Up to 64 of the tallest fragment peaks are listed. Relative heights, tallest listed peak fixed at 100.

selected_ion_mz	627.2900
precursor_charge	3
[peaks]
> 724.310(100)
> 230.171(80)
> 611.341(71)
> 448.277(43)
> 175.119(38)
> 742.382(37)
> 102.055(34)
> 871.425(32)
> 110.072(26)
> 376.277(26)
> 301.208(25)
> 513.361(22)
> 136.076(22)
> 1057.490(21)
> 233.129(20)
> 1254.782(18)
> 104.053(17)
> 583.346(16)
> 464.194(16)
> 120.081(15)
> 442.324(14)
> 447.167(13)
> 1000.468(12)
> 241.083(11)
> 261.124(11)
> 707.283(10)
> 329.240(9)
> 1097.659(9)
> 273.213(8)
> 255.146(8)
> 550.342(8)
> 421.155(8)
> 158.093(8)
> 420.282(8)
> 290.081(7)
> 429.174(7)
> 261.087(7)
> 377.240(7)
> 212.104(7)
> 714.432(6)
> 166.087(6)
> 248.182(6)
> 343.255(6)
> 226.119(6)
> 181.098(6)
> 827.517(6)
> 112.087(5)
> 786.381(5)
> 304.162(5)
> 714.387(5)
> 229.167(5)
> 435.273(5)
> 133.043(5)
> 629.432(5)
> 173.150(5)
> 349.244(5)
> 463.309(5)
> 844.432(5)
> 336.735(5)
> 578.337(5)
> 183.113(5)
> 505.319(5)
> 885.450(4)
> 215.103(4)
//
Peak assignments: 175.119 (y1), 304.162 (y2), 464.194 (y3), 724.310 (y5), 301.208 (b1), 448.277 (b2), 611.341 (b3), 742.382 (b4), 871.425 (b5), 1000.468 (b6), 1057.490 (b7), 158.093 (y1-NH3), 447.167 (y3-NH3), 707.283 (y5-NH3), 273.213 (a1), 420.282 (a2), 583.346 (a3), 714.387 (a4), 233.129 (int(PY-CO)), 261.124 (int(PY)), 290.081 (int(C[Carbamidomethyl]E)), 421.155 (int(PYC[Carbamidomethyl])), 102.055 (imm(E)), 104.053 (imm(M)), 112.087 (imm(R-NH3)), 120.081 (imm(F)), 133.043 (imm(C(cam))), 136.076 (imm(Y)), 230.171 (whole tag)
Peptide matches:
1. [TMT6plex]-AFYMEEGVPYC[Carbamidomethyl]ER: 0.99
Modified residues: a TMT 6/10/11-plex tag on the N-terminus and carbamidomethylation on C11
Mass error: -0.1 ppm
Protein: PDZ and LIM domain protein 7 (PDLIM7, Q9NR12)
Organism: Homo sapiens

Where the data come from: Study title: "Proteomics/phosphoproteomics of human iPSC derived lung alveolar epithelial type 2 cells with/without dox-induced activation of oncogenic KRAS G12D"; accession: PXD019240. Sample origin: Homo sapiens. The proteins had been digested by trypsin. Source instrument: Q Exactive HF-X. The peak lists were processed by MaxQuant, which moves fragments of known charge to their 1+ m/z.